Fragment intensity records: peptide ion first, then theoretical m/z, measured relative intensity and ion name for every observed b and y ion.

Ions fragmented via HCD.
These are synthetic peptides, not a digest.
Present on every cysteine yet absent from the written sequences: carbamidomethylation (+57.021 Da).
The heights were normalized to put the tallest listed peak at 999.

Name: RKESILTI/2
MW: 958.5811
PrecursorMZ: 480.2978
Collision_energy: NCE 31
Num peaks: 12
132.102 260 y1
233.150 919 y2
285.203 10 b2
307.685 50 b5^2
346.234 20 y3
364.227 60 b6^2
414.246 60 b3
414.751 140 b7^2
501.278 130 b4
614.362 579 b5
727.446 999 b6
828.494 200 b7

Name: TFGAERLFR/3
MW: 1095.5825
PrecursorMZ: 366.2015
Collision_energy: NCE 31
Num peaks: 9
175.119 120 y1
249.123 20 b2
296.190 70 y4^2
322.187 40 y2
360.711 20 y5^2
396.230 40 y6^2
424.741 999 y7^2
435.271 60 y3
498.275 390 y8^2

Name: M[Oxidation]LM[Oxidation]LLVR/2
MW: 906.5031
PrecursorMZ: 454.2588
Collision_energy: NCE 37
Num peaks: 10
175.119 716 y1
261.127 268 b2
274.187 462 y2
324.199 60 y5^2
380.741 134 y6^2
387.271 597 y3
408.162 164 b3
500.355 999 y4
647.391 447 y5
760.475 89 y6

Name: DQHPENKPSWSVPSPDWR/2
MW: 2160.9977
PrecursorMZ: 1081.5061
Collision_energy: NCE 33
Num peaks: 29
175.119 100 y1
244.093 30 b2
361.198 999 y2
381.152 480 b3
478.204 30 b4
573.278 60 y4
607.247 60 b5
660.310 30 y5
721.290 50 b6
757.363 380 y6
778.386 10 y13^2
842.908 10 y14^2
849.385 110 b7
856.431 70 y7
891.434 170 y15^2
943.463 100 y8
959.963 80 y16^2
1023.993 50 y17^2
1129.542 50 y9
1216.575 50 y10
1219.549 20 b10
1306.581 10 b11
1313.627 609 y11
1405.650 60 b12
1441.722 60 y12
1555.765 70 y13
1684.808 30 y14
1781.861 240 y15
1801.814 40 b16